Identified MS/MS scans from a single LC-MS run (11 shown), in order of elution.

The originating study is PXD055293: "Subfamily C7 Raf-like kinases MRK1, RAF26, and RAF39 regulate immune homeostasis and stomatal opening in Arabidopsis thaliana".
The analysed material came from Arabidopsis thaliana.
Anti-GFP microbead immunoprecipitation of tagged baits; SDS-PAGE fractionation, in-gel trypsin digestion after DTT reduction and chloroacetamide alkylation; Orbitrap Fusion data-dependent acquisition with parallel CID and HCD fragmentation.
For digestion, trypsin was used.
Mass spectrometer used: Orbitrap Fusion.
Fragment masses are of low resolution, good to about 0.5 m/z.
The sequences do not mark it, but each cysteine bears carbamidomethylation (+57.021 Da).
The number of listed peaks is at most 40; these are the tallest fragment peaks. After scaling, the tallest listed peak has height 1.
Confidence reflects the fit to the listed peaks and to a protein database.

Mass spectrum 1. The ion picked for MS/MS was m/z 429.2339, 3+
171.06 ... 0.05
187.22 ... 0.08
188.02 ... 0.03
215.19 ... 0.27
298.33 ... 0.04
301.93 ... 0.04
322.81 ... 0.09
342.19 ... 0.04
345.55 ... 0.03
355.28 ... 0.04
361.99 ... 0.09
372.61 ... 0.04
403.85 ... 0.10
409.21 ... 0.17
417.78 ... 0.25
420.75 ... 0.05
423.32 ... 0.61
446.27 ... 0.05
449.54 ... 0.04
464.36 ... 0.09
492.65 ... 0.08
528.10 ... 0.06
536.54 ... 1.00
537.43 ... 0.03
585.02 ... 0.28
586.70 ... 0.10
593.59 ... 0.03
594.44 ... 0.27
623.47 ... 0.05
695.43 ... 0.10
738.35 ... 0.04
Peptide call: VDSGERPVTGLR, probability 99%
Theoretical neutral mass: 1284.6786 Da; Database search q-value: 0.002; Precursor neutral mass: 1284.680 Da
Annotation: {"536.54": "y10^2", "423.32": "parent-H2O^3", "585.02": "y11-H2O^2", "215.19": "b2", "464.36": "y8^2", "322.81": "b6^2", "492.65": "y9^2", "187.22": "a2", "446.27": "y4", "420.75": "b8^2", "301.93": "b3"}

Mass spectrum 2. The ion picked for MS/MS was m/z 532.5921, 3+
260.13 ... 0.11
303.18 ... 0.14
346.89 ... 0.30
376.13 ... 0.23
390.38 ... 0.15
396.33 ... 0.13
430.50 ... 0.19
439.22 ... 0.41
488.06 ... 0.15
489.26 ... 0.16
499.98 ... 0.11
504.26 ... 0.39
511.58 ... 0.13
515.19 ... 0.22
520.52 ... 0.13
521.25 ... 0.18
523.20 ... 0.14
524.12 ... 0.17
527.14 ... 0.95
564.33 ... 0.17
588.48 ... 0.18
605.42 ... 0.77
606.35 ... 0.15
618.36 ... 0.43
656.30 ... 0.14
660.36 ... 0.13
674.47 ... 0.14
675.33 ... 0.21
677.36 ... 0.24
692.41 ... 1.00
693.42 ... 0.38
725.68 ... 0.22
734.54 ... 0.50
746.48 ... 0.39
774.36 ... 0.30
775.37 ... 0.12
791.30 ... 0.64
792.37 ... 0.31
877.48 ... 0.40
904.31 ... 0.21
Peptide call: KSCWDNLSTNSRK, probability 99%
Theoretical neutral mass: 1594.7522 Da; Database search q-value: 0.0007; Precursor neutral mass: 1594.754 Da
Annotation: {"692.41": "y6", "605.42": "y5", "791.30": "b6", "734.54": "y12^2", "504.26": "y4", "693.42": "y6 isotope", "792.37": "b6 isotope", "346.89": "y6^2", "677.36": "b5", "376.13": "b3", "904.31": "b7", "606.35": "y5 isotope", "390.38": "y3", "303.18": "y2", "396.33": "b6^2"}

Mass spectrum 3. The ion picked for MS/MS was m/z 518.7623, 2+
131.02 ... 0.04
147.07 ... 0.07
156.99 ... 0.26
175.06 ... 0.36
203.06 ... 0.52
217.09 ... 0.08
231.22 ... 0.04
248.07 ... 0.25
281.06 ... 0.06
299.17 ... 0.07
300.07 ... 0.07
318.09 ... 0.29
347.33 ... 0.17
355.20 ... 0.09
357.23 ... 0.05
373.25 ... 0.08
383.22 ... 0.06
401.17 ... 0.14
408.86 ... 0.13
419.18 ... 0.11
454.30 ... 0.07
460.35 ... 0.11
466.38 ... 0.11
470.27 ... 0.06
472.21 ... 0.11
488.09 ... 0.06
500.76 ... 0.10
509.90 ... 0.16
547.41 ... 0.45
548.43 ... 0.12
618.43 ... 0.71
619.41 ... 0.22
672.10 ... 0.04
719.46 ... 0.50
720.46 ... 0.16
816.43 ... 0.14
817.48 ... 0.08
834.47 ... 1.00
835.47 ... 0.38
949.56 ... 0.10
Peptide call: SDDTASIVTK, probability 99%
Theoretical neutral mass: 1035.5084 Da; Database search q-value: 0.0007; Precursor neutral mass: 1035.510 Da
Annotation: {"834.47": "y8", "618.43": "y6", "203.06": "b2", "719.46": "y7", "547.41": "y5", "835.47": "y8 isotope", "175.06": "a2", "318.09": "b3", "248.07": "y2", "619.41": "y6 isotope", "347.33": "y3", "509.90": "parent-H2O^2", "720.46": "y7 isotope", "401.17": "b4-H2O", "816.43": "y8-H2O", "408.86": "y8-H2O^2", "548.43": "y5 isotope", "419.18": "b4", "466.38": "y9-H2O^2", "472.21": "b5-H2O", "460.35": "y4", "949.56": "y9", "147.07": "y1", "231.22": "y2-NH3"}

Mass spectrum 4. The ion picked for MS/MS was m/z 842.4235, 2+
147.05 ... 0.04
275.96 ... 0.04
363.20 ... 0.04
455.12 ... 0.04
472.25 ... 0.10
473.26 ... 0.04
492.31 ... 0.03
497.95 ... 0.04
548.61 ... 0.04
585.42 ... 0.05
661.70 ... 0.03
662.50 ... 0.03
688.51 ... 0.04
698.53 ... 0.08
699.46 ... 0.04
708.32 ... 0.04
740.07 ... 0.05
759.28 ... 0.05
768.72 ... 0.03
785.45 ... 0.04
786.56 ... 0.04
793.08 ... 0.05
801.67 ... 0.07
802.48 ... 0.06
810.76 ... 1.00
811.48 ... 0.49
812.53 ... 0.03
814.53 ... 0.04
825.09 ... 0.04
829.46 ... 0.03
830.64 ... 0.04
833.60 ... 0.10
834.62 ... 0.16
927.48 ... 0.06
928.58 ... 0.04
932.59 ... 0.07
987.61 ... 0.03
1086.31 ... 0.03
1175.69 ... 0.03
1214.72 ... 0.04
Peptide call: LRSDILSFNQM(+15.99)SEK, probability 99%
Theoretical neutral mass: 1682.8298 Da; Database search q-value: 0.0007; Precursor neutral mass: 1682.832 Da
Annotation: {"833.60": "parent-H2O^2", "472.25": "b4", "698.53": "b6", "932.59": "b8", "585.42": "b5", "147.05": "y1", "785.45": "b7", "473.26": "b4 isotope", "363.20": "y3", "699.46": "b6 isotope", "455.12": "b4-NH3", "492.31": "y4-H2O"}

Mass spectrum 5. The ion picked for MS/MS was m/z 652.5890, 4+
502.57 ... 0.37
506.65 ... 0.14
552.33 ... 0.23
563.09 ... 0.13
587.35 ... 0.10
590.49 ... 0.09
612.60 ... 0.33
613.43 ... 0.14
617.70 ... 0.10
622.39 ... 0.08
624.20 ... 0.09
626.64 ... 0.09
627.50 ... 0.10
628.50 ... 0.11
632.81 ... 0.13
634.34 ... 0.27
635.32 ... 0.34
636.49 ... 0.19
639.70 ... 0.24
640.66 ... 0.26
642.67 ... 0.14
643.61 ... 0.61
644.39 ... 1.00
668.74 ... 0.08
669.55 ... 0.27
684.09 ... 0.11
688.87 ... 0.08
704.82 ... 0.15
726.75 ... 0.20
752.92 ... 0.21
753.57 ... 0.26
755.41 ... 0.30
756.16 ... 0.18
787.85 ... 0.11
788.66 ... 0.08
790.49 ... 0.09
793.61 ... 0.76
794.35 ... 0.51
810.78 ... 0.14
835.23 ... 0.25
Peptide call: DNNSNNNSKDPALVIPLREPIMR, probability 99%
Theoretical neutral mass: 2606.3235 Da; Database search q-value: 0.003; Precursor neutral mass: 2606.327 Da
Annotation: {"793.61": "y21^3", "502.57": "y13^3", "612.60": "y16^3 or y10^2", "755.41": "y20^3 or b7-H2O", "552.33": "b10^2", "752.92": "y13^2", "810.78": "y14^2"}

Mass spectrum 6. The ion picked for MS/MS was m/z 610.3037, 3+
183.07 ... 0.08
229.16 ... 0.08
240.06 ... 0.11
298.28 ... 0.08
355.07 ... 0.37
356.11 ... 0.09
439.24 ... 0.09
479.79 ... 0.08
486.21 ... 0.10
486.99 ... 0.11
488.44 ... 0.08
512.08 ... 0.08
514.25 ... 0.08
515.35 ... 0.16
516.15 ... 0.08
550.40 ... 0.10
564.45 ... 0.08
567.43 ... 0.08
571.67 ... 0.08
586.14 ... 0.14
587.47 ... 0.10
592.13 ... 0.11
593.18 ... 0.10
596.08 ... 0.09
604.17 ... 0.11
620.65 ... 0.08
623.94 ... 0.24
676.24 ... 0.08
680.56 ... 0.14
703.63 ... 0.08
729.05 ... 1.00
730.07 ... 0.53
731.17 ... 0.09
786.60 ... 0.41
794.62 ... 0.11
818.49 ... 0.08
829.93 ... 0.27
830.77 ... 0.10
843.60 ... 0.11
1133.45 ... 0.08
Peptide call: GSIDPLLDEADIDRDGK, probability 90%
Theoretical neutral mass: 1827.8850 Da; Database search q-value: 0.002; Precursor neutral mass: 1827.889 Da
Annotation: {"729.05": "y13^2", "786.60": "y14^2", "355.07": "b4-H2O", "623.94": "y11^2", "680.56": "y12^2", "240.06": "b3-H2O", "356.11": "b4-H2O isotope", "1133.45": "y10", "620.65": "b12^2", "818.49": "y7", "567.43": "y10^2"}

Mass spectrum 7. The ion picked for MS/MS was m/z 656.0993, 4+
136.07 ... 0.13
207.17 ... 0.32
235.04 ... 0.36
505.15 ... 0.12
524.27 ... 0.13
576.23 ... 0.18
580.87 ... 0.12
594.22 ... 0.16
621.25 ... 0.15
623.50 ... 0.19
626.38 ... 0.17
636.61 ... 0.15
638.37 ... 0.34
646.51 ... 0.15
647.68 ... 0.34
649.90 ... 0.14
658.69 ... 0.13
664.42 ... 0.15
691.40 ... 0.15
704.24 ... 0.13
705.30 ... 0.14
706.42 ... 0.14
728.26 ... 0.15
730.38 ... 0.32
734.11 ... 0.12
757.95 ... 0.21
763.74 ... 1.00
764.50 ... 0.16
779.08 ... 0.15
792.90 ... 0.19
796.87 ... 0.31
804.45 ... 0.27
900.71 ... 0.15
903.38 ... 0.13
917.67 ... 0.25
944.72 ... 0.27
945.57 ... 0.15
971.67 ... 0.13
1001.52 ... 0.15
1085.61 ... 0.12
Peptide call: AYVTDALSGGRLEENKLVAMSQLR, probability 90%
Theoretical neutral mass: 2620.3643 Da; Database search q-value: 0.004; Precursor neutral mass: 2620.368 Da
Annotation: {"763.74": "y21^3", "235.04": "b2", "207.17": "a2", "796.87": "y22^3", "804.45": "y7", "944.72": "y17^2", "917.67": "y8", "691.40": "y19^3", "779.08": "b22^3", "1001.52": "y18^2", "621.25": "b6", "706.42": "a7", "705.30": "y6", "136.07": "immonium Y"}

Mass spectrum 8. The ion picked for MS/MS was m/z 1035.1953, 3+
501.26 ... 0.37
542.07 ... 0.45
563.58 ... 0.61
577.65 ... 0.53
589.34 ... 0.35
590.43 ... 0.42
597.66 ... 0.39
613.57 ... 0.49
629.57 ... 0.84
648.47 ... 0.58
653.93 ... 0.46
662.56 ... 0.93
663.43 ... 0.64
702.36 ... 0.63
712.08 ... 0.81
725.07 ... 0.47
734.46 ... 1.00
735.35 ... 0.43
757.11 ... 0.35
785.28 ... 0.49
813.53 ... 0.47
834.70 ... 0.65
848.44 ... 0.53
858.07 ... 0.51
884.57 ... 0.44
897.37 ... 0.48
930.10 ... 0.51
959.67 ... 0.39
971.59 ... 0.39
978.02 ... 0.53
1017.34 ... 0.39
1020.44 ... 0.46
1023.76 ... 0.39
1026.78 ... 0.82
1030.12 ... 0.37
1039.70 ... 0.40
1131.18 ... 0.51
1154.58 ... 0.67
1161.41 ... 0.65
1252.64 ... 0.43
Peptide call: VRGEEEIPDGAVAVLTPDM(+15.99)PDVLSHVSVR, probability 90%
Theoretical neutral mass: 3102.5656 Da; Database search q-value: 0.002; Precursor neutral mass: 3102.564 Da
Annotation: {"662.56": "b13^2", "712.08": "b14^2", "785.28": "y14^2", "813.53": "b7", "1252.64": "b12"}

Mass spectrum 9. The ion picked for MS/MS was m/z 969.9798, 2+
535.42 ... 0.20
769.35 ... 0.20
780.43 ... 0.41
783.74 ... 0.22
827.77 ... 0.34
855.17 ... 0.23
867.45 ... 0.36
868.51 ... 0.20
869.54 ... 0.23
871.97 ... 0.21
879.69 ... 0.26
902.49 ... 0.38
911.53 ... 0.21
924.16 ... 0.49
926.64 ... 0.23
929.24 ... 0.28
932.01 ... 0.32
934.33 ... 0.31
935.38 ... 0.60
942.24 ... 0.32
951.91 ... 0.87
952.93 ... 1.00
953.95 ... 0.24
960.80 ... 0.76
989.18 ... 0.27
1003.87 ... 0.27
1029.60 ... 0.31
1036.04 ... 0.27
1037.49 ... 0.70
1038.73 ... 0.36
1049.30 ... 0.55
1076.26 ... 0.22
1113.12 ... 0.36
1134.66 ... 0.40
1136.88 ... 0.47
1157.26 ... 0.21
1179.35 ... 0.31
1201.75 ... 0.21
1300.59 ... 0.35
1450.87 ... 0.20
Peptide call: IDTFYYVGLSGFSVGGEK, probability 90%
Theoretical neutral mass: 1937.9411 Da; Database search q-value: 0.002; Precursor neutral mass: 1937.945 Da
Annotation: {"960.80": "parent-H2O^2", "1037.49": "y11", "780.43": "y8", "902.49": "b7", "867.45": "y9", "868.51": "y9 isotope", "1450.87": "b13"}

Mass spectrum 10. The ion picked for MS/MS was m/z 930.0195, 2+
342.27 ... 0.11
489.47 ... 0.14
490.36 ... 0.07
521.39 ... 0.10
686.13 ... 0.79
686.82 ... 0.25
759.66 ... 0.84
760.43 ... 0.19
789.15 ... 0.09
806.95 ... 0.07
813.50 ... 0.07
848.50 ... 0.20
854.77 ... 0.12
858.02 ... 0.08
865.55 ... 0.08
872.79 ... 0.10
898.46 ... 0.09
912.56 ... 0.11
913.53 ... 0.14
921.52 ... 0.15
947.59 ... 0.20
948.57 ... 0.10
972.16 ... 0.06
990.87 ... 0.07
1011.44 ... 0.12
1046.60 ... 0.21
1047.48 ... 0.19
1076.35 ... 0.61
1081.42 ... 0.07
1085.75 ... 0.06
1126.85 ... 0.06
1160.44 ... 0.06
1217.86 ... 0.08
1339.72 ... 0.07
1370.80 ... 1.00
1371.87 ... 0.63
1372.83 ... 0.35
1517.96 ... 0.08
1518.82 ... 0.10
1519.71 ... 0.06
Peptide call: DLIFPGGIVVNNVSSSIK, probability 90%
Theoretical neutral mass: 1858.0200 Da; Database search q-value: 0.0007; Precursor neutral mass: 1858.024 Da
Annotation: {"1370.80": "y14", "759.66": "y15^2", "686.13": "y14^2", "1371.87": "y14 isotope", "1046.60": "y10", "947.59": "y9", "848.50": "y8", "489.47": "b4", "342.27": "b3", "912.56": "b9", "521.39": "y5", "948.57": "y9 isotope", "872.79": "y17^2", "1517.96": "y15", "813.50": "b8", "806.95": "y16-H2O^2"}

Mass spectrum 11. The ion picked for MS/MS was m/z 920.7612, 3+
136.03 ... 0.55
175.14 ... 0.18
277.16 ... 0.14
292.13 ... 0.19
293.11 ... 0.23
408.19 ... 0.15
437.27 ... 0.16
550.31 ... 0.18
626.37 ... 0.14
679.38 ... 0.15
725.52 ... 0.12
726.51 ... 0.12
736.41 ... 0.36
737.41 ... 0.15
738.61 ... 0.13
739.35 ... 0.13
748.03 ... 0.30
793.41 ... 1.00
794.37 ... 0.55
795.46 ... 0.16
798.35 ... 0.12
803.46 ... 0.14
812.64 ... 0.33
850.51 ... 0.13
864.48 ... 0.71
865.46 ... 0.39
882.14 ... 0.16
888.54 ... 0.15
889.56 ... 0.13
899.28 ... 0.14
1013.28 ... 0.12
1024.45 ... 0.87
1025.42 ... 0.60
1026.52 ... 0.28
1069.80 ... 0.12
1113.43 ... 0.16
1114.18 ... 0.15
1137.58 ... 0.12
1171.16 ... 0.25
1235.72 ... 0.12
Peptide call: GAYEDSLYVHIVM(+15.99)ELCAGGELFDR, probability 98%
Theoretical neutral mass: 2759.2571 Da; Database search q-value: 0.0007; Precursor neutral mass: 2759.262 Da
Annotation: {"793.41": "y7", "1024.45": "y9", "864.48": "y8", "1025.42": "y9 isotope", "136.03": "immonium Y", "794.37": "y7 isotope", "865.46": "y8 isotope", "736.41": "y6", "812.64": "b14^2", "748.03": "b13^2", "292.13": "b3", "175.14": "y1", "550.31": "y4", "882.14": "y15^2", "437.27": "y3", "1113.43": "y19^2", "737.41": "y6 isotope", "679.38": "y5", "803.46": "b14-H2O^2", "899.28": "b8", "1137.58": "y10", "1013.28": "y17^2 or b18^2", "1069.80": "y18^2"}